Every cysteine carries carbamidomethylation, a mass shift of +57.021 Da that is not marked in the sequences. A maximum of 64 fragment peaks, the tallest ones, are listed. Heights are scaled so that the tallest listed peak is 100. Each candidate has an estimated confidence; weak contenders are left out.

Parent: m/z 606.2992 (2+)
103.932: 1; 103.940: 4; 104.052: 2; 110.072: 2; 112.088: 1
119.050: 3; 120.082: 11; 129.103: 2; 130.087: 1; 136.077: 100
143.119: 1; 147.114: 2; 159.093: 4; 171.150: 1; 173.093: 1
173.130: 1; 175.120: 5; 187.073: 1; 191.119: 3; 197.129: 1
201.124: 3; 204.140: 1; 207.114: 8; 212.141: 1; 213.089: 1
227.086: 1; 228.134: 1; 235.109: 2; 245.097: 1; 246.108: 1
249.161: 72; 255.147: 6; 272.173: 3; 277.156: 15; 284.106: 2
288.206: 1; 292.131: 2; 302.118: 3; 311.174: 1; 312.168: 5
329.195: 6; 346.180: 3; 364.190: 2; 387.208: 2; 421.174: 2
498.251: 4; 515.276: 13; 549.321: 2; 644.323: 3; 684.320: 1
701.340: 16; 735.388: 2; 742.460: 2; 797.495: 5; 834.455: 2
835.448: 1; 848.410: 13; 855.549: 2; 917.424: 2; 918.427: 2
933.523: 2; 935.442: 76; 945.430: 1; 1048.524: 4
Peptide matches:
1. YISFGEWGPR, near certain, 99%
Modified residues: none
Molecular formula: C58H78N14O15
Explained intensity: 86%
Taxon: Candida albicans
What each peak is: 112.09: Imm-R-NH3 | 120.08: Imm-F | 136.08: Imm-Y | 159.09: Imm-W | 173.13: internal-IS-CO | 175.12: y1 | 187.07: internal-GE | 201.12: internal-IS | 207.11: internal-SF-CO | 235.11: internal-SF | 249.16: a2 | 255.15: y2-NH3 | 272.17: y2 | 277.16: b2 | 292.13: internal-SFG | 312.17: y3-NH3 | 329.20: y3 | 346.18: b3-H2O | 364.19: b3 | 421.17: internal-SFGE | 498.25: y4-NH3 | 515.28: y4 | 644.32: y5 | 684.32: y6-NH3 | 701.34: y6 | 848.41: y7 | 917.42: y8-H2O | 918.43: y8-H2O M+1 | 935.44: y8 | 1048.52: y9

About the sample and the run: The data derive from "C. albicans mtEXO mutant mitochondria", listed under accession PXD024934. This sample is of Candida albicans origin. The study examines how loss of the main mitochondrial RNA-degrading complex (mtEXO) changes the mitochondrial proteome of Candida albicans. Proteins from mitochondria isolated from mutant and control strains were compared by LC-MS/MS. Conditions of this sample: material: isolated mitochondria; extract: FASP trypsin digest. Digested with trypsin. Measured on LTQ Orbitrap Elite (HCD).